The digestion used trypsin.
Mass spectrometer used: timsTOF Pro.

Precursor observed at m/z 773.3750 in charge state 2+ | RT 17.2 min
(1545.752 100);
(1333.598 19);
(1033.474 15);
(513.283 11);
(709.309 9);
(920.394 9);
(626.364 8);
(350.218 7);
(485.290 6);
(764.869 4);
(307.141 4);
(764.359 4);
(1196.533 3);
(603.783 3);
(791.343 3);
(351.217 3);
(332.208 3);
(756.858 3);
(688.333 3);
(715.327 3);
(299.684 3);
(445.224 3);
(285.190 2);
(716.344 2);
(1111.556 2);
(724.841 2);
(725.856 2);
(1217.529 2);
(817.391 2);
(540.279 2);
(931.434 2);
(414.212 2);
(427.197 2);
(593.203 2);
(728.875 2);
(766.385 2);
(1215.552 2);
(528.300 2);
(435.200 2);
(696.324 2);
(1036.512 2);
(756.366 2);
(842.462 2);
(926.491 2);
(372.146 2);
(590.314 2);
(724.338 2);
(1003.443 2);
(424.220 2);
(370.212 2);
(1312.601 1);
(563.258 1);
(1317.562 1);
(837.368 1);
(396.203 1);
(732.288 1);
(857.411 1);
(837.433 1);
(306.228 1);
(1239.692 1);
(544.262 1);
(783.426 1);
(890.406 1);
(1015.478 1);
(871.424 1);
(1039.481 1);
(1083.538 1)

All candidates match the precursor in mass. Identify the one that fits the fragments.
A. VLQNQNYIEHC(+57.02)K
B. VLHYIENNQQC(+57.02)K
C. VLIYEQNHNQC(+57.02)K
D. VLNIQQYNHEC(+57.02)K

Answer: B
b and y ions matched in the spectrum: 2 for A, 12 for B, 4 for C and 2 for D.

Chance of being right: 99%
Fragment ions: 307.141 -> y2 | 332.208 -> b3-H2O | 350.218 -> b3 | 414.212 -> internal-LHY | 435.200 -> y3 | 485.290 -> a4 | 513.283 -> b4 | 563.258 -> y4 | 626.364 -> b5 | 715.327 -> y11-NH3 2+ | 764.359 -> p-H2O 2+ | 764.869 -> p-NH3 2+ | 791.343 -> y6 | 920.394 -> y7 | 1015.478 -> y8-H2O | 1033.474 -> y8 | 1111.556 -> b9 | 1196.533 -> y9 | 1333.598 -> y10 | 1545.752 -> p